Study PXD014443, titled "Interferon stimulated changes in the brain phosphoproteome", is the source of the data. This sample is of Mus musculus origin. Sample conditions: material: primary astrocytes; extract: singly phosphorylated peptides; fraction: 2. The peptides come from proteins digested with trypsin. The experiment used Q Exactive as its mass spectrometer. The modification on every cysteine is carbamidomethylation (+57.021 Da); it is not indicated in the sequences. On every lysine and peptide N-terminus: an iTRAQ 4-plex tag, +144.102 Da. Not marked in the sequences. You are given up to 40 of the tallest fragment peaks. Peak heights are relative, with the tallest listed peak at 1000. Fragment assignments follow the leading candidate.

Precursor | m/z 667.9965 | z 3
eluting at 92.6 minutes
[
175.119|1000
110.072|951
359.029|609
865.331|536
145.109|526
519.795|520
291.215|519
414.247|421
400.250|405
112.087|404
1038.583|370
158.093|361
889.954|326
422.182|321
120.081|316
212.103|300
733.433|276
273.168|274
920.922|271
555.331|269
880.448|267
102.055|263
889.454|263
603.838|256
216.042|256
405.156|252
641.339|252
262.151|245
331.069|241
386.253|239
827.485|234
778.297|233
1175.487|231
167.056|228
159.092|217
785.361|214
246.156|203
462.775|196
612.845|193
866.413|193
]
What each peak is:
y1 +R 175.119
y2 +S 262.151
y3 +C 422.182
y5 +Y[Phospho]I 778.297
y6 +S 865.331
y9 +PNV 1175.487
b1 +Q 273.168
b2 +L 386.253
b6 827.485
b6^2 414.247
b7^2 +P 462.775
b8 +N 1038.583
b8^2 519.795
b10^2 +VS 612.845
y1-17 158.093
y3-17 405.156
b10-18^2 603.838
internal PN 212.103
internal SY[Phospho] 331.069
imm E 102.055
imm R-17 112.087
imm Y(ph) 216.042
intact tag 145.109
ID: QLVRGEPNVSY[Phospho]ICSR - 99%
Molecular formula: C79[13C]3H137N25[15N]O28PS
Measured neutral mass: 2000.968 Da